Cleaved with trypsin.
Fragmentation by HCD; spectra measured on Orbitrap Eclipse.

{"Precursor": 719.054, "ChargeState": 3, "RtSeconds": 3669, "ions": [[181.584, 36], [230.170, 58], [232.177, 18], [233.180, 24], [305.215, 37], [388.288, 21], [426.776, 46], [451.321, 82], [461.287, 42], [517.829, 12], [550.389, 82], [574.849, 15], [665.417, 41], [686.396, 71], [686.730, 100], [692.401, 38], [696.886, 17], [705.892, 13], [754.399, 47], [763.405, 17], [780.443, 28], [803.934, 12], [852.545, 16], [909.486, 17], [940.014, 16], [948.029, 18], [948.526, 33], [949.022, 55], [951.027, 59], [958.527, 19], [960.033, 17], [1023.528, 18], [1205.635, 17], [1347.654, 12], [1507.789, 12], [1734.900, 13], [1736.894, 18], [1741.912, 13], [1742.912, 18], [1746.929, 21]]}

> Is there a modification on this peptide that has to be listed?
Yes; a TMTpro tag on the N-terminus, a TMTpro tag on K1, phosphorylation on S3 and a TMTpro tag on K10.

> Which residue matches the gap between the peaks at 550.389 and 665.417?
Measured gap 115.028 versus residue mass 115.027: a match to aspartate (D).

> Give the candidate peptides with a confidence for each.
1. [TMTpro]-K[TMTpro]DS[Phospho]LNEDDVK[TMTpro]: 99%

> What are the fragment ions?
precursor-H3PO4^3 13C: 686.730
y1: 451.321
y2: 550.389
precursor-H3PO4^3: 686.396
b8-H3PO4^2: 754.399
b2^2: 426.776
b3-H3PO4^2: 461.287
y3: 665.417
intact tag: 305.215
y4: 780.443
y6: 1023.528
y8-H3PO4: 1205.635
b7-H3PO4^2: 696.886
y5: 909.486
b2: 852.545
b5-H3PO4^2: 574.849
b4-H3PO4^2: 517.829
b9-H3PO4^2: 803.934
b8-H3PO4: 1507.789

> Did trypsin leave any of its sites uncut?
1: after K1.

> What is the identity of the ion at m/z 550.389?
The identity of the m/z 550.389 peak is y2: the last 2 residues (VK), charge 1+.